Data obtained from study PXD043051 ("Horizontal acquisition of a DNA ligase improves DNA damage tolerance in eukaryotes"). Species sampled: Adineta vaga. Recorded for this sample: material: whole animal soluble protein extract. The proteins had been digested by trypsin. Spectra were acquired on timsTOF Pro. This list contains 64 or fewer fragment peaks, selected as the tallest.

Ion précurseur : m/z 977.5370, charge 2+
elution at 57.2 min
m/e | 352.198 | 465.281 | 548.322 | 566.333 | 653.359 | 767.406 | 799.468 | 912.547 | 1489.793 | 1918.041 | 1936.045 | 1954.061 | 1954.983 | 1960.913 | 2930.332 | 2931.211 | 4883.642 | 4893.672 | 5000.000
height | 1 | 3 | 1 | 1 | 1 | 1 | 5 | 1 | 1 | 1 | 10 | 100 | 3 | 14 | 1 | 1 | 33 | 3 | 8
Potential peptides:
1. HTILTSNTSSLPITEIAR, probability 90%
PTMs: none | Monoisotopic mass: 1953.0531 Da | Error: +3.2 ppm | Matched intensity: 61% | Bond coverage: 7 of 17 | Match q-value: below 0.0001 | Neutral mass: 1953.059 Da
Peak identities:
| m/z | ion |
|---|---|
| 1954.06 | precursor |
| 799.47 | y7 |
| 465.28 | b4 |
| 352.20 | b3 |
| 653.36 | b6 |
| 548.32 | b5-H2O |
| 566.33 | b5 |
| 912.55 | y8 |
| 767.41 | b7 |
| 1489.79 | y14 |